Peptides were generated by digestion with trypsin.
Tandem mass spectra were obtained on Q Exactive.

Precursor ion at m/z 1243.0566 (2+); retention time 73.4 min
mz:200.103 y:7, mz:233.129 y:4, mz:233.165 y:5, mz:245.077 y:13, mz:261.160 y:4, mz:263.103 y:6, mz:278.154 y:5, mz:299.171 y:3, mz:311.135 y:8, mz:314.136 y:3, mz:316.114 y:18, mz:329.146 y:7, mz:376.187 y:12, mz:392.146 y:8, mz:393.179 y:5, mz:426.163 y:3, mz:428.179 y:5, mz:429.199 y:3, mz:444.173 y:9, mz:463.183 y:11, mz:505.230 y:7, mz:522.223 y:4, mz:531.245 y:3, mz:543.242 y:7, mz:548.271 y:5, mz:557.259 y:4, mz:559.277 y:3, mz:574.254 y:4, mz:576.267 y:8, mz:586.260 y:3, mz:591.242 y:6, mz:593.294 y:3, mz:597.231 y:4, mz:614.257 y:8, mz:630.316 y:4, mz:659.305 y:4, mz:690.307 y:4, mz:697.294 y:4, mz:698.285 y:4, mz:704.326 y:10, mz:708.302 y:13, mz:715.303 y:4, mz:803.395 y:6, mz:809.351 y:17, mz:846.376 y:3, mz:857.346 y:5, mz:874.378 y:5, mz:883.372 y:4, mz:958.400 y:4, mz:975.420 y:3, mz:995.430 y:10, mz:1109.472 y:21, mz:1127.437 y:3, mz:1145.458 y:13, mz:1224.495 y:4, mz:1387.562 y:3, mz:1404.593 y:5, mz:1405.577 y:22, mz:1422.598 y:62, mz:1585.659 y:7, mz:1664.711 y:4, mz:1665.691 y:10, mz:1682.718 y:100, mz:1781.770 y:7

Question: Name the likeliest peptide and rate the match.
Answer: LFDEAQVPYPTDNWTWEDMK - 0.99

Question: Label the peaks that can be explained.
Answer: 200.103 = internal-AQ | 233.165 = a2 | 245.077 = internal-DE | 261.160 = b2 | 263.103 = internal-FD | 278.154 = y2 | 299.171 = internal-AQV | 311.135 = internal-EAQ-18 | 314.136 = internal-PTD | 316.114 = internal-DEA | 329.146 = internal-EAQ | 376.187 = b3 | 392.146 = internal-FDE | 393.179 = y3 | 428.179 = internal-PTDN | 444.173 = internal-DEAQ | 463.183 = internal-FDEA | 505.230 = b4 | 522.223 = y4 | 548.271 = a5 | 574.254 = internal-PYPTD | 576.267 = b5 | 614.257 = internal-PTDNW | 704.326 = b6 | 708.302 = y5 | 715.303 = internal-PTDNWT | 803.395 = b7 | 809.351 = y6 | 995.430 = y7 | 1109.472 = y8 | 1224.495 = y9 | 1404.593 = y11-18 | 1405.577 = y11-17 | 1422.598 = y11 | 1585.659 = y12 | 1664.711 = y13-18 | 1665.691 = y13-17 | 1682.718 = y13 | 1781.770 = y14

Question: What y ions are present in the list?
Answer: y2, y3, y4, y5, y6, y7, y8, y9, y11, y12, y13 and y14.

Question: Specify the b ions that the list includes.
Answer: b2, b3, b4, b5, b6 and b7.

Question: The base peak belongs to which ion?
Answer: Peak m/z 1682.718 -> y13: the last 13 residues (PYPTDNWTWEDMK), charge 1+.